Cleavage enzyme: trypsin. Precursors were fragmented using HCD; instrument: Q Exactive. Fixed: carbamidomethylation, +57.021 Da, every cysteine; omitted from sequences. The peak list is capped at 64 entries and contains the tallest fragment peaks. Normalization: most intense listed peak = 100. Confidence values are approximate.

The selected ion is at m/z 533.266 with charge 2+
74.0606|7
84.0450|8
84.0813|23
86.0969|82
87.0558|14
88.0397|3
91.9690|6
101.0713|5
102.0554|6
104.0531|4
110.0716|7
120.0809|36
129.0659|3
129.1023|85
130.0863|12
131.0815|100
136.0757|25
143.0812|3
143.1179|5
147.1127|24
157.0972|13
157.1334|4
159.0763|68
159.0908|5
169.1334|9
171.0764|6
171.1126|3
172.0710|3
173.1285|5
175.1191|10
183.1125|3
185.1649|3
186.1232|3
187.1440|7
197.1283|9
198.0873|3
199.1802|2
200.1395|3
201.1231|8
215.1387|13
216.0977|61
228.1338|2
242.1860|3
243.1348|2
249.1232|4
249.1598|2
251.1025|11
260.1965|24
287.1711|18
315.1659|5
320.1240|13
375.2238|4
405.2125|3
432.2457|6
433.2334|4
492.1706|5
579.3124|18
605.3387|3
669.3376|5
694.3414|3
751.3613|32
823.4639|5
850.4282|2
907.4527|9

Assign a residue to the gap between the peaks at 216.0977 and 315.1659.
Observed 99.0682, residue mass 99.0684, matched to valine (V).

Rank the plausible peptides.
1. SAGVGDFGDLK, probability 0.99

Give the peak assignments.
84.0813 immonium K-NH3, 86.0969 immonium L/I, 88.0397 immonium D, 101.0713 internal AG-CO, 120.0809 immonium F, 129.0659 internal AG, 129.1023 y1-H2O, 130.0863 y1-NH3, 131.0815 a2, 147.1127 y1, 157.0972 internal GV, 159.0763 b2, 198.0873 b3-H2O, 216.0977 b3, 228.1338 internal AGV, 242.1860 y2-H2O, 260.1965 y2, 287.1711 a4, 315.1659 b4, 320.1240 internal GDF, 375.2238 y3, 432.2457 y4, 579.3124 y5, 694.3414 y6, 751.3613 y7, 850.4282 y8, 907.4527 y9

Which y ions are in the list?
y1, y2, y3, y4, y5, y6, y7, y8 and y9.